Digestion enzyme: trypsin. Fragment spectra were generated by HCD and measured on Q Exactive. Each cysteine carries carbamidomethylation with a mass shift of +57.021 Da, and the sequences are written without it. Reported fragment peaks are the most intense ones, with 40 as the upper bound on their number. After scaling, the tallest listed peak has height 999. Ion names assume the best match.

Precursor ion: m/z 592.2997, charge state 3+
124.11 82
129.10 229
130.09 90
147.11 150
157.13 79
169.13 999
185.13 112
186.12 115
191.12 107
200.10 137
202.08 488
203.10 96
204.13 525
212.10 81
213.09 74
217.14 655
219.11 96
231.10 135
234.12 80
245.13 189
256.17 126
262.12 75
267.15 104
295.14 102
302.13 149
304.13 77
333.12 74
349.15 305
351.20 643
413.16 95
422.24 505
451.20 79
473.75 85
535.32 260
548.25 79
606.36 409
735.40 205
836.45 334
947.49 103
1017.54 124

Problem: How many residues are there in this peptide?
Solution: 16 residues.

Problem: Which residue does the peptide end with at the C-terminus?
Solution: Lysine, K.

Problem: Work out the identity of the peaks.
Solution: y1 at 147.11 | y2 at 204.13 | y3 at 351.20 | y4 at 422.24 | y5 at 535.32 | y6 at 606.36 | y7 at 735.40 | y8 at 836.45 | b2 at 245.13 | y1-18 at 129.10 | y1-17 at 130.09 | y2-18 at 186.12 | y9-17 at 947.49 | y9-18^2 at 473.75 | y10-18 at 1017.54 | a2 at 217.14 | int AL-28 at 157.13 | int AL at 185.13 | int FA-28 at 191.12 | int AQ at 200.10 | int SN at 202.08 | int TE-28 at 203.10 | int TE-18 at 213.09 | int FA at 219.11 | int TE at 231.10 | int NF-28 at 234.12 | int ALA at 256.17 | int NF at 262.12 | int FF-28 at 267.15 | int FF at 295.14 | int TEA at 302.13 | int MSN at 333.12 | int SNF at 349.15

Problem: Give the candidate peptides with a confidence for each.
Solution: LMSNFFAQTEALAFGK (almost certain)

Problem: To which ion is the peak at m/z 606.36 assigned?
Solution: The identity of the m/z 606.36 peak is y6: the last 6 residues (ALAFGK), charge 1+.

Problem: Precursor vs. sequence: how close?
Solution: The calculated value is m/z 592.2993, and the resulting error is +0.7 ppm.

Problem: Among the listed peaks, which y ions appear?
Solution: y1, y2, y3, y4, y5, y6, y7 and y8.

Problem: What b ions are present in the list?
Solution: b2.